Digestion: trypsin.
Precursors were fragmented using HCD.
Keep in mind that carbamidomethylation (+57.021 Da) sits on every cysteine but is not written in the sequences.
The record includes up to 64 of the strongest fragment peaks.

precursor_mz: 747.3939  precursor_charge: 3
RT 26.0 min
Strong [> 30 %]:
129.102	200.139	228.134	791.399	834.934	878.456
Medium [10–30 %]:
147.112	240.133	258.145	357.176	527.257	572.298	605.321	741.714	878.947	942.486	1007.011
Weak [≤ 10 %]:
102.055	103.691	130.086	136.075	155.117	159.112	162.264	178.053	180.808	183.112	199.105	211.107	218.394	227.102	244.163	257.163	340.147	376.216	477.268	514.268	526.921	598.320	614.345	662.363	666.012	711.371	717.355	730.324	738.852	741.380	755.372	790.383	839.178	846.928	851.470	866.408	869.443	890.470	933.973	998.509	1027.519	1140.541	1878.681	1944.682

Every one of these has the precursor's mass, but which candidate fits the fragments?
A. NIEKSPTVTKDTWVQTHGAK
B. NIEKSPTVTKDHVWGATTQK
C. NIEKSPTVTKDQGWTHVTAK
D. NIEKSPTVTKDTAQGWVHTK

Best fit: B
A count of matched b and y ions gives 10 for A, 16 for B, 10 for C and 11 for D.

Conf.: 0.99
Peak labels: 147.112 = y1, 376.216 = y3, 477.268 = y4, 605.321 = y6, 791.399 = y7, 890.470 = y8, 1027.519 = y9, 514.268 = y9²⁺, 834.934 = y15²⁺, 878.456 = y16²⁺, 942.486 = y17²⁺, 1007.011 = y18²⁺, 228.134 = b2, 357.176 = b3, 572.298 = b5, 846.928 = b15²⁺, 129.102 = y1-H2O, 130.086 = y1-NH3, 258.145 = y2-NH3, 869.443 = y16-H2O²⁺, 933.973 = y17-NH3²⁺, 998.509 = y18-NH3²⁺, 211.107 = b2-NH3, 340.147 = b3-NH3, 851.470 = b8-H2O, 598.320 = b11-H2O²⁺, 200.139 = a2, 741.380 = prec-H2O³⁺, 741.714 = prec-NH3³⁺, 199.105 = internal-PT, 102.055 = imm E